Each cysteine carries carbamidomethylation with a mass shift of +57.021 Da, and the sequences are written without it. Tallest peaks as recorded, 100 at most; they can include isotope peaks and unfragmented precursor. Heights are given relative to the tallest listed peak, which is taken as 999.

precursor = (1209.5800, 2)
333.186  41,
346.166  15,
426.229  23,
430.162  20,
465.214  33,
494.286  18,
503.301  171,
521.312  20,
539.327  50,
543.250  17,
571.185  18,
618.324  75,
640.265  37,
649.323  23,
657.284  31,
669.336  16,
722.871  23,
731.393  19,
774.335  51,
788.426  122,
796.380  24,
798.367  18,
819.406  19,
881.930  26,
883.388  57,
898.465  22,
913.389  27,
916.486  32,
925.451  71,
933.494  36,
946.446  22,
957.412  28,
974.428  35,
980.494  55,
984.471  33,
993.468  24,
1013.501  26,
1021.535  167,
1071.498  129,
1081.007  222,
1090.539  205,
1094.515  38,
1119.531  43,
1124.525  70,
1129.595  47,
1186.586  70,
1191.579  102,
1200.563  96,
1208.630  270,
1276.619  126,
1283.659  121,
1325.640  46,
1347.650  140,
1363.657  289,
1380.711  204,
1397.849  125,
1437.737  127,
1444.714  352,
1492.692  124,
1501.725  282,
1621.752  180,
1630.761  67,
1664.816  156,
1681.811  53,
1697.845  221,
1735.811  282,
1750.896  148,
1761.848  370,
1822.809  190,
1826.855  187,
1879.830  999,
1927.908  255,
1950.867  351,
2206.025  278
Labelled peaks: y4 = 465.214, y6 = 649.323, y8 = 925.451, y12 = 1347.650, y13 = 1444.714, y13++ = 722.871, y14 = 1501.725, y15 = 1664.816, y16 = 1761.848, b5 = 543.250, b6 = 657.284, b9 = 974.428, y12-CH4SO = 1283.659, y13-CH4SO = 1380.711, y14-CH4SO = 1437.737, b6-NH3 = 640.265, b9-NH3 = 957.412, b17-H2O = 1822.809, precursor-H2O++ = 1200.563
Likeliest peptide: LDANENPYGPPPEVFEALGNM(ox)K
Assignment confidence: probable
PTMs: oxidation on M21; Chemical formula: C107H160N26O36S; Precursor error: +10.1 ppm; Explained intensity: 27%; Bond coverage: 9 of 21; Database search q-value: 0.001; Order taken from the database: L1-E5, P11-V14, F15-E16, A17-L18, G19-K22

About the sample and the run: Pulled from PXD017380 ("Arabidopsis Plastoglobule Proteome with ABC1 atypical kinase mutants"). Species sampled: Arabidopsis thaliana. Sample details: strain: Col-0; time: 2.5 weeks growth; medium: soil, 16 hour photoperiod. Protein digestion was performed with trypsin. The measurements were made on Q Exactive.